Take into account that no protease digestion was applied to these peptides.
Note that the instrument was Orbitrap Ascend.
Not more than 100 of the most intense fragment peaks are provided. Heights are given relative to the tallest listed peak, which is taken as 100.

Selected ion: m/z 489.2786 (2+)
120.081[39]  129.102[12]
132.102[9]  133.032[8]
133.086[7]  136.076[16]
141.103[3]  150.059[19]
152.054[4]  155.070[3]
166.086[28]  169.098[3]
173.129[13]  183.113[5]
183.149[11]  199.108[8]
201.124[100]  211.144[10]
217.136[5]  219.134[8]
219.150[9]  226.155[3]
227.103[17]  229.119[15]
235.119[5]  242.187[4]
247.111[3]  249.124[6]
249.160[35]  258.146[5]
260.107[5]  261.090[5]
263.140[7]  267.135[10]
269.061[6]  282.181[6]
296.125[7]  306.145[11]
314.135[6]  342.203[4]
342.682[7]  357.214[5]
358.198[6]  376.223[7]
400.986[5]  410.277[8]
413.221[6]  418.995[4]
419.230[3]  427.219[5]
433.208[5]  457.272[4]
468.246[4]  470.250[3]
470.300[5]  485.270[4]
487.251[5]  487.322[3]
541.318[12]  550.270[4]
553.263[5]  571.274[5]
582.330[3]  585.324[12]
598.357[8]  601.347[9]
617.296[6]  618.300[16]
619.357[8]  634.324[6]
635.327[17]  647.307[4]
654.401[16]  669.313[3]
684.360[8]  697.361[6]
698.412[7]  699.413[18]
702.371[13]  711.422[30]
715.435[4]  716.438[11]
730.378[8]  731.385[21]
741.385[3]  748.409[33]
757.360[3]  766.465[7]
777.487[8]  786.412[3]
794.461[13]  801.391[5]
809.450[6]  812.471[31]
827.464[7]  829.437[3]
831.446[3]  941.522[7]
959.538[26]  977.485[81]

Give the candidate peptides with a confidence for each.
KPALMLGTF - 99%

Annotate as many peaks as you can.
{"120.08": "immonium F", "812.47": "b8", "711.42": "b7", "166.09": "y1", "654.40": "b6", "794.46": "b8-H2O", "541.32": "b5", "306.15": "y3-H2O", "267.14": "y2", "410.28": "b4", "249.12": "y2-H2O", "282.18": "internal PAL", "413.22": "internal PALM", "550.27": "y5-H2O", "226.16": "b2", "831.45": "y8-H2O", "419.23": "y4-H2O"}

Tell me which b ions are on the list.
b2, b4, b5, b6, b7 and b8.